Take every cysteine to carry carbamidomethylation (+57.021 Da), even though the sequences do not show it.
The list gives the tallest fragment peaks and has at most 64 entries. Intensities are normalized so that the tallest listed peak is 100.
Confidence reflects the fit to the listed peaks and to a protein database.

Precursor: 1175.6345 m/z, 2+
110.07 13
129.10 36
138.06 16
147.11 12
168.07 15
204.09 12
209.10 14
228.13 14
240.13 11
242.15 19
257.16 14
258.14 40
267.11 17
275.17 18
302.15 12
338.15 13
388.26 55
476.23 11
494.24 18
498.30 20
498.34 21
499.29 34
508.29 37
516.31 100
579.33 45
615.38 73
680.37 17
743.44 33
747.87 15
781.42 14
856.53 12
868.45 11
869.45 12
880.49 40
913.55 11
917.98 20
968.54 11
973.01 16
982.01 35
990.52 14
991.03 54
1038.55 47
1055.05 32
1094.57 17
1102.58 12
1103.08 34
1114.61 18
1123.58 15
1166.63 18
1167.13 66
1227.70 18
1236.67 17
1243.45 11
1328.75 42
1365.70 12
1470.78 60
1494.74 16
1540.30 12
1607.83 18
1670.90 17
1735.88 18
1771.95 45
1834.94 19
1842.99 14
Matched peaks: 110.07 = Imm-H, 129.10 = y_1-H2O, 147.11 = y_1, 209.10 = internal HA, 228.13 = internal QV, 242.15 = internal LQ, 257.16 = y_2-H2O, 258.14 = y_2-NH3, 267.11 = internal EH, 275.17 = y_2, 338.15 = internal EHA, 388.26 = y_3, 498.30 = y_4-H2O, 499.29 = y_4-NH3, 508.29 = b_4, 516.31 = y_4, 579.33 = b_5, 615.38 = y_5, 680.37 = b_6, 743.44 = y_6, 747.87 = b_13++, 781.42 = b_7, 856.53 = y_7, 868.45 = b_15++, 880.49 = b_8, 917.98 = b_16++, 968.54 = y_8-NH3, 973.01 = b_17-H2O++, 982.01 = b_17++, 990.52 = y_17++, 1038.55 = b_18++, 1055.05 = y_18++, 1102.58 = b_19++, 1114.61 = y_9, 1123.58 = b_10, 1166.63 = p-H2O++, 1167.13 = p-NH3++, 1227.70 = y_10, 1236.67 = b_11, 1365.70 = b_12, 1470.78 = y_12, 1494.74 = b_13, 1607.83 = b_14, 1670.90 = y_14, 1735.88 = b_15, 1771.95 = y_15, 1834.94 = b_16, 1842.99 = y_16
Possible peptides:
1) IKEHATTVNELEELQVQLQK (prob. 99%)
PTMs: none
Chemical formula: C102H172N28O35
Theoretical neutral mass: 2349.2540 Da
Mass error: +0.2 ppm
Cleavages seen: 17 of 19
Protein match: GRIP and coiled-coil domain-containing protein 2 (GCC2, Q8IWJ2)
Precursor neutral mass: 2349.254 Da
Order taken from the database: I1-K2, N9-E10

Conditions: The material is from Homo sapiens. Digestion of the proteins employed trypsin. Fragmentation technique: HCD.